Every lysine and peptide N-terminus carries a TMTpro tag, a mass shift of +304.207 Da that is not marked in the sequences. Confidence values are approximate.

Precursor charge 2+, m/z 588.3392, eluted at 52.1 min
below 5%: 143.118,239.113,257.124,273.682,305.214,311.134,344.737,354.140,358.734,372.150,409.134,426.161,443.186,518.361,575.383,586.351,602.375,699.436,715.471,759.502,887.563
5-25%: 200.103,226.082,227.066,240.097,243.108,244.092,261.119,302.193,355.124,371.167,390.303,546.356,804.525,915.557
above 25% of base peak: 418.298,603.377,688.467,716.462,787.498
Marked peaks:
AQ internal: 200.103
y2-H2O: 243.108
y2-NH3: 244.092
QQ internal: 257.124
y2: 261.119
cleaved tag: 305.214
y3-H2O: 371.167
y3-NH3: 372.150
a1: 390.303
b1: 418.298
y4-NH3: 443.186
a2: 518.361
b2: 546.356
a3: 575.383
b3-NH3: 586.351
b3: 603.377
a4: 688.467
b4-NH3: 699.436
b4: 716.462
a5: 759.502
b5: 787.498
a6: 887.563
b6: 915.557
What it could be:
#1 LQGIAQQN (99%)
PTMs: only the fixed ones | Formula: C44[13C]7H87N13[15N]2O16 | Calculated monoisotopic mass: 1174.6631 Da | Error: +0.7 ppm | Cleavages seen: 6 of 7 | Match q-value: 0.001 | Order taken from the database: Q7-N8

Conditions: The protein sample was treated with trypsin for digestion. MS/MS acquired on Orbitrap Fusion Lumos.